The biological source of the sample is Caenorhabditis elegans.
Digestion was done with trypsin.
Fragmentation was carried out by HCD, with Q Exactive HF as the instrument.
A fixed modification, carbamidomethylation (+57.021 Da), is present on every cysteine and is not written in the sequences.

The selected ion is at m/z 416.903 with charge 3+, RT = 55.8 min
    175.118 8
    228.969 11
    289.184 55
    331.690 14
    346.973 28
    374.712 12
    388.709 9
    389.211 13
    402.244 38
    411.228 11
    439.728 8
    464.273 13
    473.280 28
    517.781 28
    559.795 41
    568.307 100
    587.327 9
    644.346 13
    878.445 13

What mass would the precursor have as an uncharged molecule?
1247.687 Da = 3 × (m/z − 1.00728).

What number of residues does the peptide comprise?
Residues: 12.

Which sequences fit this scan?
ITRPHGNAGAVR (0.99)

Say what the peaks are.
m/z 175.118: y1
m/z 331.690: b6++
m/z 388.709: b7++
m/z 402.244: y4
m/z 411.228: parent-NH3+++
m/z 439.728: y9++
m/z 473.280: y5
m/z 517.781: y10++
m/z 559.795: y11-NH3++
m/z 568.307: y11++
m/z 587.327: y6
m/z 644.346: y7
m/z 878.445: y9